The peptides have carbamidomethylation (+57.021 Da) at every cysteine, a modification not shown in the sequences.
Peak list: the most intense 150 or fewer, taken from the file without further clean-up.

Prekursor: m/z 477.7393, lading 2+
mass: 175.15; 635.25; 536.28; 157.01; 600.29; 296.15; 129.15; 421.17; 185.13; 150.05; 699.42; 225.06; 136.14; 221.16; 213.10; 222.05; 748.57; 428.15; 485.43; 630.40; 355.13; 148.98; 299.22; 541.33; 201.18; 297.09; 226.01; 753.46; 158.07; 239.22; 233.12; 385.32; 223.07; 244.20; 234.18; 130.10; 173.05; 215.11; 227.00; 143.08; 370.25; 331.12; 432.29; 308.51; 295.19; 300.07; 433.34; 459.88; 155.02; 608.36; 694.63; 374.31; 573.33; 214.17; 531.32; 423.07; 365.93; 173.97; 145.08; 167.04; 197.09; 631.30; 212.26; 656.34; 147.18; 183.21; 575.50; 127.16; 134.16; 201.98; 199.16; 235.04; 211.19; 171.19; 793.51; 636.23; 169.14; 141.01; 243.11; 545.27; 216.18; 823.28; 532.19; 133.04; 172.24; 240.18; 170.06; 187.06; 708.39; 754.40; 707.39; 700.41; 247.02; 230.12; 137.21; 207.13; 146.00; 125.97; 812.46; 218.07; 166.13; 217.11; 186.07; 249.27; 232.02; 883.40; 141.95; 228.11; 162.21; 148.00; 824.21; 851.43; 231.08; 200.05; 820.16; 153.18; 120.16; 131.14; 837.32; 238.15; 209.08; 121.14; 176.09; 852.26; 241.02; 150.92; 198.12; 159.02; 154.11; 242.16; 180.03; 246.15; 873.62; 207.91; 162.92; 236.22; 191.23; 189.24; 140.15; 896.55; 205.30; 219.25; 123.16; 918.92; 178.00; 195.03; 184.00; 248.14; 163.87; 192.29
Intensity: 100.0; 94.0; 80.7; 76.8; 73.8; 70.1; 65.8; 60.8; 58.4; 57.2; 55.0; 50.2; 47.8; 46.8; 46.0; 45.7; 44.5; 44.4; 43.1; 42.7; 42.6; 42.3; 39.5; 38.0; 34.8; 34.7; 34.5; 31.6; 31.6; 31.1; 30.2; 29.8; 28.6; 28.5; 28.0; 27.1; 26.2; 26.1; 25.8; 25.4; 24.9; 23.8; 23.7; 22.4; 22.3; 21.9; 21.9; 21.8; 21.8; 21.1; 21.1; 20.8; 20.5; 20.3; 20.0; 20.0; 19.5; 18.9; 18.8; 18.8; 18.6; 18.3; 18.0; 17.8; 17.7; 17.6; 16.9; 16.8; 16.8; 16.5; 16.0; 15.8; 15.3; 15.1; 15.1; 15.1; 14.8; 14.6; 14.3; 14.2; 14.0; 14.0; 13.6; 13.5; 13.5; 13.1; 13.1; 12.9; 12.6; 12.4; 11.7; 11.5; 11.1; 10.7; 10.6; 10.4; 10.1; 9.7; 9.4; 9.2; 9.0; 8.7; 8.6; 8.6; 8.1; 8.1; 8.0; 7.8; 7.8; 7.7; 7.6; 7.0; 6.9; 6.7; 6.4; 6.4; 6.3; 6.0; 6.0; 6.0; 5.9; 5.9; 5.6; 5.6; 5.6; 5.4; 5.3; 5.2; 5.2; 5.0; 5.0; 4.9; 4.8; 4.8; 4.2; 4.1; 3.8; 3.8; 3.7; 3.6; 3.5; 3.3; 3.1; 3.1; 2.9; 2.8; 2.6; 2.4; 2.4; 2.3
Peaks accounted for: {"175.15": "y1 +R", "485.43": "y3 +YM[Oxidation]", "600.29": "y4 +D", "699.42": "y5 +V", "812.46": "y6 +L", "883.40": "y7 +A", "143.08": "b2 +AA", "355.13": "b4 +LV", "238.15": "b3-18", "136.14": "Y immonium", "700.41": "y5 isotope"}
ID: AALVDYM[Oxidation]R
Estimated probability: 0.90
Competing matches: n/a
Modifications: oxidation on M7
Elemental formula: C41H67N11O13S
Precursor mass error: -0.0 ppm
Intensity explained: 14%
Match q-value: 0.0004
Protein match: SnoaL-like domain-containing protein (MSMEG_0636, A0QQ58)
Residues: 61-68
Stretches of unproven order: Y6-M7

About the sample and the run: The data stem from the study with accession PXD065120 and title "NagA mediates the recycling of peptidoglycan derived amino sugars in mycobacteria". Sample: Mycolicibacterium smegmatis. Recorded for this sample: material: whole cells; medium: Middlebrook 7H9; time: mid-exponential phase (OD600 0.8); genotype: wild type. Protein digestion was performed with trypsin. Acquired on Orbitrap Fusion. The fragment scans are low resolution (about ±0.5 m/z).